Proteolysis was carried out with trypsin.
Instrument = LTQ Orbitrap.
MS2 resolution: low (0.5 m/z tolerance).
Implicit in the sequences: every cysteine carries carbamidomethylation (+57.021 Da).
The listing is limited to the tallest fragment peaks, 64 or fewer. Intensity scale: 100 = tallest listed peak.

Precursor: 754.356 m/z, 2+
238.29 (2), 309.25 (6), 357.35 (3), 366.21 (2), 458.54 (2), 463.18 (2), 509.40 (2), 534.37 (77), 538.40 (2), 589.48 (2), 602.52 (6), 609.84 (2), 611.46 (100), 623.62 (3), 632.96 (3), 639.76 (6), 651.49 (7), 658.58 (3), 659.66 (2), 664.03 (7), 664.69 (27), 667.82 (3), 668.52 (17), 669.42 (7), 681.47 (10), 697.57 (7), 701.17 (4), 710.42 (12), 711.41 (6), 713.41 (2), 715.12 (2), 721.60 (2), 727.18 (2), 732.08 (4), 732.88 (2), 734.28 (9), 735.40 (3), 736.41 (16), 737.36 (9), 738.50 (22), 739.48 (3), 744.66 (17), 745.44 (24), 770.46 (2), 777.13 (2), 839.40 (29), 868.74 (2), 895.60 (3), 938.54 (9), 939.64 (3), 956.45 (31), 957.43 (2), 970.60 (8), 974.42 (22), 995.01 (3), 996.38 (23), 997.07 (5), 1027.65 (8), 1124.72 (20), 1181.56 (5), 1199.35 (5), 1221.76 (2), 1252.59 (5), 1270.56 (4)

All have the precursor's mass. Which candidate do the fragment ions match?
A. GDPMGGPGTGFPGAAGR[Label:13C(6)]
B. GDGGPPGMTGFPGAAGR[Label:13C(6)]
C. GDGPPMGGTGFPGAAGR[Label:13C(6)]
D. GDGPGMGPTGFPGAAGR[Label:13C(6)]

The answer is B, GDGGPPGMTGFPGAAGR[Label:13C(6)].

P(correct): 99%
Peaks accounted for: 238.29 [y2], 309.25 [y3], 366.21 [b5-18], 534.37 [y6], 538.40 [b7], 611.46 [y13^2], 651.49 [b8-18], 668.52 [y15^2], 681.47 [y7], 738.50 [y8], 739.48 [y8 M+1], 745.44 [parent-18^2], 770.46 [b9], 839.40 [y9], 956.45 [b11-18], 957.43 [b11-18 M+1], 970.60 [y10], 974.42 [b11], 1027.65 [y11], 1124.72 [y12], 1181.56 [b14-18], 1221.76 [y13], 1252.59 [b15-18], 1270.56 [b15]